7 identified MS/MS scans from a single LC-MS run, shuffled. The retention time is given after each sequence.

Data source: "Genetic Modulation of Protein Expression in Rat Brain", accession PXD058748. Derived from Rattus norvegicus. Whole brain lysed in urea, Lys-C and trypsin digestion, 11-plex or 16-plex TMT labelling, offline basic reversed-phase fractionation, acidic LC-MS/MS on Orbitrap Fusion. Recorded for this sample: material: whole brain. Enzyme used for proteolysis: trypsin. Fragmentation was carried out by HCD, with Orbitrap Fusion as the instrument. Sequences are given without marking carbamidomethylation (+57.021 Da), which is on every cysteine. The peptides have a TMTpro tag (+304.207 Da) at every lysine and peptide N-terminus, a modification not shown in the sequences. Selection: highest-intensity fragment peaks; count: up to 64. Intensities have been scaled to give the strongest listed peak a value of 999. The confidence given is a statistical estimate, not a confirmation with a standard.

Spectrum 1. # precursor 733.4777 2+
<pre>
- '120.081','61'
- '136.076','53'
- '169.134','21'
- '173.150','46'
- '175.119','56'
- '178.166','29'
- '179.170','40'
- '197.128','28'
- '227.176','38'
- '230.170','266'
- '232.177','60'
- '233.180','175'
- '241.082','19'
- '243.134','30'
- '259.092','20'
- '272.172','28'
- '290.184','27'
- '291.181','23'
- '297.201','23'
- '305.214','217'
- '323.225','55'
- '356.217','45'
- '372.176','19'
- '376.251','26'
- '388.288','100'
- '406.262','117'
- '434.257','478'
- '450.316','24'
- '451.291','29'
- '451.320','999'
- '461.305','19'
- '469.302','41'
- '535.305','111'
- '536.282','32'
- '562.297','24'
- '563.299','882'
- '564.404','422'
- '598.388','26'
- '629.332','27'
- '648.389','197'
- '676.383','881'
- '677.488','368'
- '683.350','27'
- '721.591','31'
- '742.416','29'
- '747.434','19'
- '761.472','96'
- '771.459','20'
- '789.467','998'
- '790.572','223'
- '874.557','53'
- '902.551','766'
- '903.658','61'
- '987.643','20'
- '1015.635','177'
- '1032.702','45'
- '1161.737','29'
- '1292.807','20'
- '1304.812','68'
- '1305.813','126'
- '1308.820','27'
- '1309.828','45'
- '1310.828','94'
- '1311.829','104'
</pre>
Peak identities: int IL = 227.176, int EI = 243.134, cleaved tag = 305.214, int EIL = 356.217, a1 = 406.262, b1 = 434.257, y1 = 451.320, int EILL = 469.302, a2 = 535.305, b2 = 563.299, y2 = 564.404, a3 = 648.389, b3 = 676.383, y3 = 677.488, a4 = 761.472, b4-H2O = 771.459, b4 = 789.467, y4 = 790.572, a5 = 874.557, b5 = 902.551, y5 = 903.658, a6 = 987.643, b6 = 1015.635, y6 = 1032.702
Best match: EEILLIK (probable); or EELILIK (unlikely)
Eluted at 67.1 min

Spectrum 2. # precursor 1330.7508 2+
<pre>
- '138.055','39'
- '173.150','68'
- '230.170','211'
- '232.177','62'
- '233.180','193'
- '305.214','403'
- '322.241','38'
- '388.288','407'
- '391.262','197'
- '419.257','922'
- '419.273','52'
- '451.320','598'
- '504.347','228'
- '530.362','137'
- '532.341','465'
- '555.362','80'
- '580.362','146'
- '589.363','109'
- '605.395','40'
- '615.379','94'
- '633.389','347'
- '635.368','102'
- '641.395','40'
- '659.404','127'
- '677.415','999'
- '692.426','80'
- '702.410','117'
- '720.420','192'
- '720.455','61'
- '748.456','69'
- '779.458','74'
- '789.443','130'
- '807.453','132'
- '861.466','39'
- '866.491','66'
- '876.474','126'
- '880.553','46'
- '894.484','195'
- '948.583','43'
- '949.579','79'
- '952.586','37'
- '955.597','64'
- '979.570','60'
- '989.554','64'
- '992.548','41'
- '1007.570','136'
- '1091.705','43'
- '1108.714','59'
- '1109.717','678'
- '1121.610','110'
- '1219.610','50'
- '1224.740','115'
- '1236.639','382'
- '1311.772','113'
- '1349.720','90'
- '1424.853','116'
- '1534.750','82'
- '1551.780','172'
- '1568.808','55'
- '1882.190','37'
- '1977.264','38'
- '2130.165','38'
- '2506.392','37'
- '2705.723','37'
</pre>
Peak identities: cleaved tag = 305.214, a1 = 391.262, b1 = 419.257, y1 = 451.320, a2 = 504.347, int KP = 530.362, b2 = 532.341, y2 = 580.362, a3 = 605.395, b3-H2O = 615.379, b3 = 633.389, int SDK = 635.368, y3-H2O = 659.404, y3 = 677.415, a4 = 692.426, b4-H2O = 702.410, b4 = 720.420, int ISDK = 748.456, a5 = 779.458, b5-H2O = 789.443, b5 = 807.453, a6 = 866.491, b6-H2O = 876.474, b6 = 894.484, a7 = 979.570, b7-H2O = 989.554, b13²⁺ = 992.548, b7 = 1007.570, y4-H2O = 1091.705, y4 = 1109.717, b8 = 1121.610, b9-NH3 = 1219.610, y5 = 1224.740, b9 = 1236.639, y6 = 1311.772, b10 = 1349.720, y7 = 1424.853, b12-NH3 = 1534.750, b12 = 1551.780
Best match: NLTSSSLNDISDKPEK (confident)
Eluted at 48.0 min

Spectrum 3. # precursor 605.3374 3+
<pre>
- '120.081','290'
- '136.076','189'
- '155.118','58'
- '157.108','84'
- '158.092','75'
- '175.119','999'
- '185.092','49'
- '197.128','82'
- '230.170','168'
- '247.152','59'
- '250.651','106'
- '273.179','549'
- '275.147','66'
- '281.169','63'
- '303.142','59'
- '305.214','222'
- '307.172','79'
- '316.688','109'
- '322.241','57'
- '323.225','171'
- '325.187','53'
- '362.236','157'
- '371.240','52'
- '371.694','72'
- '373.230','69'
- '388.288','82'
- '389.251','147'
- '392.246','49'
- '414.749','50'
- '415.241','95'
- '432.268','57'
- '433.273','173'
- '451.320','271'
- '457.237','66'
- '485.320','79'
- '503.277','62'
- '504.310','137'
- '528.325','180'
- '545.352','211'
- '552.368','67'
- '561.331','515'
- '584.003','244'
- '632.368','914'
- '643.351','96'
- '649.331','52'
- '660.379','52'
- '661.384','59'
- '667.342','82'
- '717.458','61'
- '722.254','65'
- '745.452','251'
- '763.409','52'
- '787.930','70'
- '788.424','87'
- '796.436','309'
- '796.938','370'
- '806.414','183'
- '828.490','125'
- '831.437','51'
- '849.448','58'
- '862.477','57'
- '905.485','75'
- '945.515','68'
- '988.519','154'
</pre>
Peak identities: immonium Y = 136.076, y1-H2O = 157.108, y1-NH3 = 158.092, y1 = 175.119, y4²⁺ = 273.179, cleaved tag = 305.214, b1 = 362.236, int ITR = 371.240, y3-NH3 = 415.241, y3 = 432.268, b2 = 433.273, b3 = 504.310, y4-NH3 = 528.325, y4 = 545.352, b4 = 561.331, precursor-CH4SO³⁺ = 584.003, b5 = 632.368, y5-NH3 = 643.351, y5 = 660.379, a6 = 717.458, b6 = 745.452, y6-NH3 = 806.414, b7-CH4SO = 828.490, y7-NH3 = 905.485
Best match: GAAGALM[+15.9949]VYDITRR (confident)
Eluted at 44.9 min

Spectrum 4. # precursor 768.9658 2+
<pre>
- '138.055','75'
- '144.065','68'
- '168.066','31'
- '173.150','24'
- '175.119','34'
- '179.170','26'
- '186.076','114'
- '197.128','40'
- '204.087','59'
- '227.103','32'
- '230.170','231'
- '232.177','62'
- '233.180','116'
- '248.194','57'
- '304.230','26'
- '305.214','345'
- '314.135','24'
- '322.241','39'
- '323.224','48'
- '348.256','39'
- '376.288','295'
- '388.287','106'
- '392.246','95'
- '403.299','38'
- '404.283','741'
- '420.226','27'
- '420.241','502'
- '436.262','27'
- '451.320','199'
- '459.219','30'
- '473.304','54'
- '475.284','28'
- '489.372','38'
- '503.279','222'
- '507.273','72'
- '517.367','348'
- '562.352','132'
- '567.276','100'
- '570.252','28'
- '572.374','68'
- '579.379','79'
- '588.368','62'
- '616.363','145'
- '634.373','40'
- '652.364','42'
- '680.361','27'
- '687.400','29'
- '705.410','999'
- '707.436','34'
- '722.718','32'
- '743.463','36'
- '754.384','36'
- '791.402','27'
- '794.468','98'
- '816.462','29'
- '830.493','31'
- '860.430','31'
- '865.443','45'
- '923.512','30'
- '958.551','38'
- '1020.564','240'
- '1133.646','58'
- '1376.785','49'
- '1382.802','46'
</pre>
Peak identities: cleaved tag = 305.214, int PES = 314.135, a1 = 376.288, b1 = 404.283, y1 = 451.320, a2 = 489.372, b2 = 517.367, y2-NH3 = 562.352, int PESQQ = 570.252, y2 = 579.379, y3 = 707.436, b4 = 743.463, y4 = 794.468, b5 = 830.493, y5 = 923.512, b6 = 958.551, y6 = 1020.564, y7 = 1133.646
Best match: VLPESQQK (confident)
Eluted at 31.5 min

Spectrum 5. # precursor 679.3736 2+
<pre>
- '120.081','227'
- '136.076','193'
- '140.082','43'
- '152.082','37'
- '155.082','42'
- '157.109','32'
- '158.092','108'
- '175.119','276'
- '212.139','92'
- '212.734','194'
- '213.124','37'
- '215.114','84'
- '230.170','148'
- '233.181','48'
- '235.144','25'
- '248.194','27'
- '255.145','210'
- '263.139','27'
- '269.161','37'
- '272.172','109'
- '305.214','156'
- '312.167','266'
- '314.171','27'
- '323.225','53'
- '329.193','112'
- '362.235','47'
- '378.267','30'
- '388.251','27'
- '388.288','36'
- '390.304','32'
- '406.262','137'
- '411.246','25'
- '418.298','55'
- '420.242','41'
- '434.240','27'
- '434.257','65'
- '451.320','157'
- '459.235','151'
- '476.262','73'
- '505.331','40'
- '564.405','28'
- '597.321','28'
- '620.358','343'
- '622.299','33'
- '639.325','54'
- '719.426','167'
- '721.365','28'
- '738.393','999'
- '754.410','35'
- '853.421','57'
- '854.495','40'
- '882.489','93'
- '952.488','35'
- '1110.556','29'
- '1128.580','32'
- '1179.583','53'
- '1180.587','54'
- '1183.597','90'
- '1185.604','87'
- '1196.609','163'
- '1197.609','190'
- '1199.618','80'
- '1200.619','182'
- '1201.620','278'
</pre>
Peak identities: immonium F = 120.081, immonium Y = 136.076, int GP = 155.082, y1-H2O = 157.109, y1-NH3 = 158.092, y1 = 175.119, int VY-CO = 235.144, y2-NH3 = 255.145, int VY = 263.139, y2 = 272.172, cleaved tag = 305.214, y3-NH3 = 312.167, int VDV = 314.171, y3 = 329.193, a1 = 378.267, b1 = 406.262, y4-NH3 = 459.235, y4 = 476.262, b2 = 505.331, b3 = 620.358, y5-NH3 = 622.299, y5 = 639.325, b4 = 719.426, y6-NH3 = 721.365, y6 = 738.393, y7 = 853.421, a5 = 854.495, b5 = 882.489, y8 = 952.488
Best match: TVDVYFGPR (confident)
Eluted at 49.2 min

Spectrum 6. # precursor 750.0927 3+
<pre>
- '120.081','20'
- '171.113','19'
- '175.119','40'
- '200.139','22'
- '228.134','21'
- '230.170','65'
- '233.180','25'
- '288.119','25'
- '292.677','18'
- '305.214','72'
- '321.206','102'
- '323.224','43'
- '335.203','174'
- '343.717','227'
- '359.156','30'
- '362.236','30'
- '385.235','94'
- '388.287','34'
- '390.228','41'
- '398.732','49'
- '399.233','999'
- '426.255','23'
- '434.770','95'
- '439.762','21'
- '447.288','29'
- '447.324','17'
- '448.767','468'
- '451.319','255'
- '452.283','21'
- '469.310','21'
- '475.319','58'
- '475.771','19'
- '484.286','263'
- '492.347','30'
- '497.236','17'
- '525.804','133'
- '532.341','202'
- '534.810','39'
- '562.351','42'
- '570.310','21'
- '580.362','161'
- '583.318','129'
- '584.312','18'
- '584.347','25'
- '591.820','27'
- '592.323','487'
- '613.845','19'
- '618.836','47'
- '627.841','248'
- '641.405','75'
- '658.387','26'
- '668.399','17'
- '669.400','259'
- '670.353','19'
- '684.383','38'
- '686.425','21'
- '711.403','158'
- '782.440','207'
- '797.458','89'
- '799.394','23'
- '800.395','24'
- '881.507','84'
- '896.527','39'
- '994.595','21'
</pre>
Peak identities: int LG = 171.113, int QV-CO = 200.139, int QV = 228.134, int ATD = 288.119, cleaved tag = 305.214, b4²⁺ = 335.203, int ATDA = 359.156, b1 = 362.236, b5-H2O²⁺ = 390.228, b5²⁺ = 399.233, b6-H2O²⁺ = 439.762, a2 = 447.324, b6²⁺ = 448.767, y1 = 451.319, b2 = 475.319, b7-NH3²⁺ = 475.771, b7²⁺ = 484.286, b8-H2O²⁺ = 525.804, b3 = 532.341, b8²⁺ = 534.810, y2-H2O = 562.351, y2 = 580.362, b9-H2O²⁺ = 583.318, b9²⁺ = 592.323, b10-H2O²⁺ = 618.836, b10²⁺ = 627.841, a4 = 641.405, b4 = 669.400, b11²⁺ = 684.383, y3 = 711.403, y4 = 782.440, b5 = 797.458, y5 = 881.507, b6 = 896.527, y6 = 994.595
Best match: GLGHQVATDALVAMEK (confident)
Eluted at 66.8 min

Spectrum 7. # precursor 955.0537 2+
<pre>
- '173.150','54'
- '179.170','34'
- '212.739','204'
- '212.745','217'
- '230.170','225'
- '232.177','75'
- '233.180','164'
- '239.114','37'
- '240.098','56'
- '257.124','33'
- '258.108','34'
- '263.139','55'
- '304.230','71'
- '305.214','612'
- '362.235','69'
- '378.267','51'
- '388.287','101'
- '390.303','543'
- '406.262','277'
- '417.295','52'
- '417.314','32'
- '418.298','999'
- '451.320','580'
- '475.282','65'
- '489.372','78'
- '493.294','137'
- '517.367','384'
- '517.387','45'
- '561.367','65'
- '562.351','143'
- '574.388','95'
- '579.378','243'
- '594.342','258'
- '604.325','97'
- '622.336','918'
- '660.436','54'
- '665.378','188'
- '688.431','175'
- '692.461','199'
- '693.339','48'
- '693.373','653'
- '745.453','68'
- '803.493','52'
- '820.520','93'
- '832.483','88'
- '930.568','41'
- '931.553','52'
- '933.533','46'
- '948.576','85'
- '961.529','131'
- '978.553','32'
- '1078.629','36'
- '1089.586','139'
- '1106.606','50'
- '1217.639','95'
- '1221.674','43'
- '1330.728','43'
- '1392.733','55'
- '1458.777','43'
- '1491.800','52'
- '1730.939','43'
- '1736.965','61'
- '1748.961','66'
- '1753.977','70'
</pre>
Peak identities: int EQ-H2O = 240.098, int QQ = 257.124, int EQ = 258.108, cleaved tag = 305.214, a1 = 390.303, b1 = 418.298, y1 = 451.320, a2 = 489.372, b2 = 517.367, y2-H2O = 561.367, y2-NH3 = 562.351, b3 = 574.388, y2 = 579.378, a4 = 660.436, b4 = 688.431, y3 = 692.461, b5 = 745.453, y4-NH3 = 803.493, y4 = 820.520, b6 = 832.483, y5-NH3 = 931.553, a7 = 933.533, y5 = 948.576, b7 = 961.529, b8 = 1089.586, b9 = 1217.639, y8 = 1221.674, b10 = 1330.728, y10 = 1392.733, b11 = 1458.777, y11 = 1491.800
Best match: IVGNGSEQQLQK (confident)
Eluted at 37.5 min